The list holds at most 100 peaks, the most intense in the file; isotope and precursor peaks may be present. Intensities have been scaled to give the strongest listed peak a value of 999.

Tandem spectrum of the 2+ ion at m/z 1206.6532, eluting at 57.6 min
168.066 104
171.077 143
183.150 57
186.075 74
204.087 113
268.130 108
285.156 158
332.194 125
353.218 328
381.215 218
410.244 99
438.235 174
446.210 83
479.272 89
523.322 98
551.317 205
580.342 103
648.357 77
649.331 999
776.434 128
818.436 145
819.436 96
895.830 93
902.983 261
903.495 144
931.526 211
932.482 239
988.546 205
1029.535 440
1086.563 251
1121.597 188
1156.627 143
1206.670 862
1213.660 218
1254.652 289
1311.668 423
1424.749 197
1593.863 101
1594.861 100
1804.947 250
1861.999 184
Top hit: GLP[+15.9949]GPIGPP[+15.9949]GLLGPAGPP[+15.9949]GLP[+15.9949]GFQGK
Assignment confidence: 0.65
Precursor neutral mass: 2411.292 Da
Annotation: [(332.19, "y3 +QGK"), (649.33, "y6 +P[+15.9949]GF"), (932.48, "y9 +P[+15.9949]GL"), (1029.54, "y10 +P"), (1086.56, "y11 +G"), (1254.65, "y13 +PA"), (1311.67, "y14 +G"), (1424.75, "y15 +L"), (1804.95, "y19"), (902.98, "y19(2+)"), (1121.60, "y24(2+)"), (438.24, "b5"), (551.32, "b6 +I"), (818.44, "b9 +GPP[+15.9949]"), (988.55, "b11 +GL"), (1593.86, "b18"), (523.32, "a6"), (171.08, "int. P[+15.9949]G"), (268.13, "int. P[+15.9949]GP"), (381.22, "int. LP[+15.9949]GP"), (819.44, "b9 iso1"), (1594.86, "b18 iso1")]

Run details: The sample: organism: Pseudodiploria strigosa; material: coral nubbin (tissue with skeleton). Peptides were produced with trypsin as the protease. These spectra were measured on Orbitrap Fusion Lumos.